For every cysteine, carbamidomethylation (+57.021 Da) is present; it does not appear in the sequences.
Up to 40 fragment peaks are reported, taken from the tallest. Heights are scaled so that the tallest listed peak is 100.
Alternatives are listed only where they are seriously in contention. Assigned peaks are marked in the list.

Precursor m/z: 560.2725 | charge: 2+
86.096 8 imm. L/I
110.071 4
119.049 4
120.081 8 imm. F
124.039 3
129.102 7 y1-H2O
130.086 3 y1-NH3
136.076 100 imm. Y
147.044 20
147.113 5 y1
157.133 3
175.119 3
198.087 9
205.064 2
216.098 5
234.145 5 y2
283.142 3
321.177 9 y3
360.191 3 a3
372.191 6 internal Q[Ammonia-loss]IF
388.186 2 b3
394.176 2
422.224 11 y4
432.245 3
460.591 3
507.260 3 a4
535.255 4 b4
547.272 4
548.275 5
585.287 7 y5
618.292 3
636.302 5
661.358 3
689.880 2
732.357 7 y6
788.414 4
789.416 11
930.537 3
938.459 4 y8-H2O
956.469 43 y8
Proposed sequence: YQ[Ammonia-loss]IFYTSSK 0.70
Observed mass: 1118.530 Da

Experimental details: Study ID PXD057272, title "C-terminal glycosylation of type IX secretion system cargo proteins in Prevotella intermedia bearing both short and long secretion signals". Biological source: Prevotella intermedia ATCC 25611 = DSM 20706. Conditions of this sample: strain: ATCC 25611; medium: brain-heart infusion and tryptic soy broth with hemin, vitamin K and cysteine; time: 24 h growth. The proteins had been digested by trypsin. Instrument: Orbitrap Fusion Lumos.